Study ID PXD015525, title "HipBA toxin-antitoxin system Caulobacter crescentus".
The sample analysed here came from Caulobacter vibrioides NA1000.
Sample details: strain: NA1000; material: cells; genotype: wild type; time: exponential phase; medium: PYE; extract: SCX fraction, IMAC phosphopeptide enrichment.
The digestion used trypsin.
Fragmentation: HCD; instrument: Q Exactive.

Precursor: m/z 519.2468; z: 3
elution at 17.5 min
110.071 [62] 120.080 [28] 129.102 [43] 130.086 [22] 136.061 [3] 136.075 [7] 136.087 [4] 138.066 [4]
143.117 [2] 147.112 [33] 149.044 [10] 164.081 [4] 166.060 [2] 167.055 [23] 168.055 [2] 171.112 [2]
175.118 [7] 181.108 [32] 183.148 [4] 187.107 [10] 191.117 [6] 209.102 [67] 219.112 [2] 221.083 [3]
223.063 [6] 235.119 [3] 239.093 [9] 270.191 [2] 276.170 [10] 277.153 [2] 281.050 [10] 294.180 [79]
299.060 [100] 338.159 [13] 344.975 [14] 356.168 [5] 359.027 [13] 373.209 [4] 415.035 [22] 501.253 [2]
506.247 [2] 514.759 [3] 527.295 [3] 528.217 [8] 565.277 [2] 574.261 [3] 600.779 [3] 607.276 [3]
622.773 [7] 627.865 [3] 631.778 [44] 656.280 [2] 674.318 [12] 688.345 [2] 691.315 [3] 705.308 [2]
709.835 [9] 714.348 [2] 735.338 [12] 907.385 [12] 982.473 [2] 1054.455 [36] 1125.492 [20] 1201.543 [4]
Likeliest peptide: HAFGDQYRATDFK - 0.99
Modified residues: none | Theoretical neutral mass: 1554.7215 Da | Error: -1.9 ppm | Order not shown by the fragments: G4-D5, Y7-T10
Labelled peaks: immonium H = 110.071; immonium F = 120.080; y1-H2O = 129.102; y1-NH3 = 130.086; immonium Y = 136.075; y1 = 147.112; a2 = 181.108; internal AF-CO = 191.117; b2 = 209.102; internal AF = 219.112; y2-H2O = 276.170; y2-NH3 = 277.153; y2 = 294.180; b3-H2O = 338.159; b3 = 356.168; y8-NH3(2+) = 506.247; y8(2+) = 514.759; b5 = 528.217; b10(2+) = 574.261; y10(2+) = 600.779; b11-H2O(2+) = 622.773; b11(2+) = 631.778; b6 = 656.280; y11(2+) = 674.318; b12(2+) = 705.308; y12(2+) = 709.835